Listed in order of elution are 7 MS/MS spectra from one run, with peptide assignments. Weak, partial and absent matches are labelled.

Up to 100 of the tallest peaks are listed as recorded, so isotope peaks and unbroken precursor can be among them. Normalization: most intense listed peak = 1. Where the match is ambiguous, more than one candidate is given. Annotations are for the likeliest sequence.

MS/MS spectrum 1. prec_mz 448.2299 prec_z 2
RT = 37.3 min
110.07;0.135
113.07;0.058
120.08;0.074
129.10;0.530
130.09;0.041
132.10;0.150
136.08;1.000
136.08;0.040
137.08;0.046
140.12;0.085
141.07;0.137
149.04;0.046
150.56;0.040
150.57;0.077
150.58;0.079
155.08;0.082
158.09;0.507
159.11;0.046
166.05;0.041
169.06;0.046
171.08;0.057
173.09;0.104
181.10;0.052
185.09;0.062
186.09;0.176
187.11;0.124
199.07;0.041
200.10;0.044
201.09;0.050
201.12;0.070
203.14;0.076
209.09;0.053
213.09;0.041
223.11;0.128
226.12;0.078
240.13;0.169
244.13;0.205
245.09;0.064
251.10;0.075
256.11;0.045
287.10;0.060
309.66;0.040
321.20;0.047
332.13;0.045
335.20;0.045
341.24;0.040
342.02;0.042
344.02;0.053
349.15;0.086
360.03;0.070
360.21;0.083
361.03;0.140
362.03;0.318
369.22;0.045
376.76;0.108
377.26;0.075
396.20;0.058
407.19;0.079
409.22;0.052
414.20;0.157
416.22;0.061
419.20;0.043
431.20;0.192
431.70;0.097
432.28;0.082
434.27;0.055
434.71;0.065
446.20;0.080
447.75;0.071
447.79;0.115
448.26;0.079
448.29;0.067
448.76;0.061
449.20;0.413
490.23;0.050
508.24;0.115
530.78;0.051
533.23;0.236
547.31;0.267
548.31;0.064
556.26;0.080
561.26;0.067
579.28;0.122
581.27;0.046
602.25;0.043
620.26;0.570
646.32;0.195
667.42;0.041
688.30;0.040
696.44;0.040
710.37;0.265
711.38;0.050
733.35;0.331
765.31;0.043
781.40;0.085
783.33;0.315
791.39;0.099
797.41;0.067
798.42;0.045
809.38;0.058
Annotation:
y1	132.10
y2	203.14
y4	432.28
y5	547.31
y6	710.37
b2	186.09
b3	349.15
b2-NH3	169.06
b3-NH3	332.13
a2	158.09
int(YDK)	407.19
int(DKTA)	416.22
int(YDKT)	508.24
immonium Y	136.08
immonium Y iso1	137.08
y5 iso1	548.31
y6 iso1	711.38
Candidate peptides:
1. NAYDKTAL	0.90

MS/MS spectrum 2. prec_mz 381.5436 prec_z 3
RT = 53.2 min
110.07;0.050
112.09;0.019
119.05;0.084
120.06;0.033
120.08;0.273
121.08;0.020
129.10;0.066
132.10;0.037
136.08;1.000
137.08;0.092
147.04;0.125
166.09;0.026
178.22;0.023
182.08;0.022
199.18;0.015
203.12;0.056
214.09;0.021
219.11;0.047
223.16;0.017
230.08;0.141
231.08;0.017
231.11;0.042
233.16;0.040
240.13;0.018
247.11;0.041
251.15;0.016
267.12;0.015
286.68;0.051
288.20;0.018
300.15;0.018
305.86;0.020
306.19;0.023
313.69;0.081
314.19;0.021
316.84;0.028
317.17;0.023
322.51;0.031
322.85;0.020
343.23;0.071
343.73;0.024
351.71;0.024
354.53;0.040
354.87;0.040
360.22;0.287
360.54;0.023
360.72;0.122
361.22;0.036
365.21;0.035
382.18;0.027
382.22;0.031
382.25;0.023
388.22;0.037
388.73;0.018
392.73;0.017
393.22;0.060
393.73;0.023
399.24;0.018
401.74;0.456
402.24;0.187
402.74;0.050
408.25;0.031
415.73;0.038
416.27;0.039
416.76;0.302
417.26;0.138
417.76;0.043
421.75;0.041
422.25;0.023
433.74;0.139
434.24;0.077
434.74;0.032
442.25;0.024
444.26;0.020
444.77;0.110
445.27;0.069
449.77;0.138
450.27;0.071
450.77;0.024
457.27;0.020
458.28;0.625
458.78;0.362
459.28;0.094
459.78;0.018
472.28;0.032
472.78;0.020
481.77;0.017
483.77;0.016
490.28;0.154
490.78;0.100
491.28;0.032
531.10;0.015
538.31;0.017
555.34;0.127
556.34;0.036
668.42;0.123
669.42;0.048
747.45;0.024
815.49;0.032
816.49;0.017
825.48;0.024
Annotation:
y1	132.10
y2	288.20
y3	416.27
y4 2+	286.68
y5 2+	343.23
y6 2+	416.76
y7 2+	490.28
y4-NH3	555.34
y5-NH3	668.42
y6-NH3	815.49
y6-NH3 2+	408.25
y7-CH4SO 2+	458.28
b2-CH4SO	247.11
int(FLR)	417.26
immonium R-NH3	112.09
immonium F	120.08
immonium Y	136.08
immonium F iso1	121.08
immonium Y iso1	137.08
y5 2+ iso1	343.73
y7-CH4SO 2+ iso1	458.78
y7-CH4SO 2+ iso2	459.28
y7-CH4SO 2+ iso3	459.78
y7 2+ iso1	490.78
y7 2+ iso2	491.28
y4-NH3 iso1	556.34
y5-NH3 iso1	669.42
y6-NH3 iso1	816.49
Candidate peptides:
1. YM[+15.9949]FLRQRL	0.99

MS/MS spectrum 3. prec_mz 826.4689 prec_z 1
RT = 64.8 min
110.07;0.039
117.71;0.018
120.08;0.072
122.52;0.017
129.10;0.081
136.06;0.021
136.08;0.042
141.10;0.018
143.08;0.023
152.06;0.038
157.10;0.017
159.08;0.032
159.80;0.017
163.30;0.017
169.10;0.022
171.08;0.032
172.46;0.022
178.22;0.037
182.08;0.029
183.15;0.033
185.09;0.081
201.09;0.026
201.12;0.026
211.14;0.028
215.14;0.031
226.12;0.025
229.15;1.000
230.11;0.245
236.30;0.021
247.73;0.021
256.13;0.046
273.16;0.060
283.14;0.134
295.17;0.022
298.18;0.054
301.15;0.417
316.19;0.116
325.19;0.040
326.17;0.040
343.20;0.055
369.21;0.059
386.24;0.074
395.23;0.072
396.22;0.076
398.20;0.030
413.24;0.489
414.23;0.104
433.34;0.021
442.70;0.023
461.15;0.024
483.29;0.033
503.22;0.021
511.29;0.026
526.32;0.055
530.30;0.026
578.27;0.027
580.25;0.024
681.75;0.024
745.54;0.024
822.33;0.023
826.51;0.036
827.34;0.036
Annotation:
y2	229.15
y3	316.19
y4	413.24
y5	526.32
b2	159.08
b3	230.11
b4	301.15
b5	414.23
b6	511.29
y2-H2O	211.14
y3-H2O	298.18
y4-H2O	395.23
b4-H2O	283.14
b5-H2O	396.22
a4	273.16
a5	386.24
a6	483.29
int(AA)	143.08
int(PS-CO)	157.10
int(PS)	185.09
int(ALPS)	369.21
Candidate peptides:
1. SAAALPSPI	0.95

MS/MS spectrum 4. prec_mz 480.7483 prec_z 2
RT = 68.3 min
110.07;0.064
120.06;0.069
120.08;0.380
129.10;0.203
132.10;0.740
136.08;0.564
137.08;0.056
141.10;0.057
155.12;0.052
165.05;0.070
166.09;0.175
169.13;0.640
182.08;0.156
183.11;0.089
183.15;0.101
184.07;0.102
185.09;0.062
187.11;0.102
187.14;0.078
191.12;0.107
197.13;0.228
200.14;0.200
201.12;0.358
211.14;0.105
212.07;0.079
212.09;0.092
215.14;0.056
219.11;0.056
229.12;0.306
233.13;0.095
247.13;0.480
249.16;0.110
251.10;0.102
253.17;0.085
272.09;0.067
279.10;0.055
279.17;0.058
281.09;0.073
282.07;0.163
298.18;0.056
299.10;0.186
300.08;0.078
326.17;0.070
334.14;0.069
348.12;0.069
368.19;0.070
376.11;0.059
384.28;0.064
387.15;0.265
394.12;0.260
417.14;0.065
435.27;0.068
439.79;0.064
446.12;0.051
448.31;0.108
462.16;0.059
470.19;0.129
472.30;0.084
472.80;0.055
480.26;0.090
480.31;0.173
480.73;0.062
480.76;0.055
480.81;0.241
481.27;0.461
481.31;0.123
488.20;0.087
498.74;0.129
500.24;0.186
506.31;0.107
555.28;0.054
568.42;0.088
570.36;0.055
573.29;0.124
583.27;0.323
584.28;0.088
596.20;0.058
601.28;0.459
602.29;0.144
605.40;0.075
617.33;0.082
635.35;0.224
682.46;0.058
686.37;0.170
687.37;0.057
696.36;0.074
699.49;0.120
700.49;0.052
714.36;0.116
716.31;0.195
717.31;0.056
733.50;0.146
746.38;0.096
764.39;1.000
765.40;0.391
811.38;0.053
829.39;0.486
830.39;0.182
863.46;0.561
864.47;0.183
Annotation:
y1	132.10
y2	247.13
b2	211.14
b3	298.18
b5	500.24
b6	601.28
b7	714.36
b8	829.39
y2-H2O	229.12
b6-H2O	583.27
b7-H2O	696.36
b8-H2O	811.38
a2	183.15
a6	573.29
a7	686.37
int(PSSD)	387.15
int(PSSDT)	488.20
b6-H2O iso1	584.28
b6 iso1	602.29
a7 iso1	687.37
b8 iso1	830.39
Candidate peptides:
1. LPSSDTLDL	0.95

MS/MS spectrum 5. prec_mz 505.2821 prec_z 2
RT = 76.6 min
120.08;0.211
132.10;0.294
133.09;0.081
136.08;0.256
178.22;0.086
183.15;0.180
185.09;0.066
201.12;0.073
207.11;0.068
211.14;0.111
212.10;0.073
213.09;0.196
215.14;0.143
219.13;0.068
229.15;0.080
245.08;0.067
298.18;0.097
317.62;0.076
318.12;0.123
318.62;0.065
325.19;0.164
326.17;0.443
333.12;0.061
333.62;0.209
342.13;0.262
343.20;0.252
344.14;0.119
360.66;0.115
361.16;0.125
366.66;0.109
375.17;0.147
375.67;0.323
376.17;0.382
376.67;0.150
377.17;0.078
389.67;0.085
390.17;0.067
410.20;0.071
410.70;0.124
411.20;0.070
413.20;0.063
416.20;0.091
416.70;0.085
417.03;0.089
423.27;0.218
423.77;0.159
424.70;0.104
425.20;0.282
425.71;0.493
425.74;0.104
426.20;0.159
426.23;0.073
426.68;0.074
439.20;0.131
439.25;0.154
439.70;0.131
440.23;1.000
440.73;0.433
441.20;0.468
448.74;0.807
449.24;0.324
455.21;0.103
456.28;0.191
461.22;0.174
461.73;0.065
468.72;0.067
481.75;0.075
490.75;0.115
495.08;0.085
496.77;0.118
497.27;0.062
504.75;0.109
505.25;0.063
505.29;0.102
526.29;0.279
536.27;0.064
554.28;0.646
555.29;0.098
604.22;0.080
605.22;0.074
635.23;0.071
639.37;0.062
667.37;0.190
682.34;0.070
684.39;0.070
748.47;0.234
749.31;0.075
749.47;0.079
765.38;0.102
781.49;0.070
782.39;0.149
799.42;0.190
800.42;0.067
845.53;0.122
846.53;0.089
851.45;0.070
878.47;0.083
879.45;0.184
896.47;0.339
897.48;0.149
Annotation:
y1	132.10
y2	229.15
y4	456.28
y7	799.42
y8	896.47
b2	211.14
b4	439.25
b5	554.28
b8	878.47
y6-H2O	682.34
y7-NH3	782.39
y8-NH3	879.45
b5-H2O	536.27
a2	183.15
a5	526.29
parent-NH3 2+	496.77
parent-NH3 2+ iso1	497.27
b5 iso1	555.29
y7 iso1	800.42
y8 iso1	897.48
Candidate peptides:
1. LPVEDVQPL	0.90

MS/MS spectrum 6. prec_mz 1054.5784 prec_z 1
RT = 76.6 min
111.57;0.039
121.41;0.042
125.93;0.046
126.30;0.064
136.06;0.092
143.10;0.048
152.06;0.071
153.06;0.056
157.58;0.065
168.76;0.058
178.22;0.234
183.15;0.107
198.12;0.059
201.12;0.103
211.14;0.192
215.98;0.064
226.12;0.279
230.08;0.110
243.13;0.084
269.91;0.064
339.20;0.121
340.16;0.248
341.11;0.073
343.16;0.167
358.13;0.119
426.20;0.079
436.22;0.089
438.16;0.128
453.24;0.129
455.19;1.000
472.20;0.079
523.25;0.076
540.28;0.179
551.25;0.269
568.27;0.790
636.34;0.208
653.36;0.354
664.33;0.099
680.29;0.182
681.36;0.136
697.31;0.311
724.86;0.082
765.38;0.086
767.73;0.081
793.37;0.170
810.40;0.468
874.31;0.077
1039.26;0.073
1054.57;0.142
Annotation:
b2	211.14
b3	339.20
b4	453.24
b5	568.27
b6	681.36
b7	810.40
b4-NH3	436.22
b5-NH3	551.25
b6-NH3	664.33
b7-NH3	793.37
a2	183.15
a5	540.28
a6	653.36
int(PQN)	340.16
int(NDI)	343.16
int(QND)	358.13
int(PQND)	455.19
int(NDIE)	472.20
int(PQNDIE)	697.31
Candidate peptides:
1. LPQNDIEIL	0.95

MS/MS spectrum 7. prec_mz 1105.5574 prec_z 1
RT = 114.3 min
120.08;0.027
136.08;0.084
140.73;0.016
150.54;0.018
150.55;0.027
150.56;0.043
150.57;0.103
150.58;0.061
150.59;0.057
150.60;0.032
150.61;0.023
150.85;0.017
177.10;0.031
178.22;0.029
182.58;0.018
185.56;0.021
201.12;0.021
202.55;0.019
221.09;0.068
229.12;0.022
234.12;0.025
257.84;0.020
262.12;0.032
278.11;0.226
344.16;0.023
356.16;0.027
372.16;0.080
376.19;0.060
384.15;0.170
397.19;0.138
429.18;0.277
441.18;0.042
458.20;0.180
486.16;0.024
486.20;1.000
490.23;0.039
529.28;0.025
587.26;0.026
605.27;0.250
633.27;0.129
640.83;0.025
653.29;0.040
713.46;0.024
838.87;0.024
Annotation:
b3	372.16
b4	429.18
b5	486.20
b6	633.27
a3	344.16
a5	458.20
a6	605.27
int(LD-CO)	201.12
int(YG)	221.09
int(LD)	229.12
int(GGF)	262.12
int(YGG)	278.11
int(FLD)	376.19
immonium F	120.08
immonium Y	136.08
Candidate peptides:
1. [-17.0265]-QPYGGFLDIL	0.70

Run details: Biological source: Homo sapiens. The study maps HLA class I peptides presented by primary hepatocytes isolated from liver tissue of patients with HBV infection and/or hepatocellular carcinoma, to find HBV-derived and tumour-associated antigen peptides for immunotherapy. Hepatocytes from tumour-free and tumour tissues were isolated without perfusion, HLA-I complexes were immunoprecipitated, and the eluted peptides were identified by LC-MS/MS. Sample details: extract: HLA-I bound peptides (immunoprecipitation). Protease digestion: not performed. How were the spectra acquired? On Orbitrap Fusion Lumos, using HCD.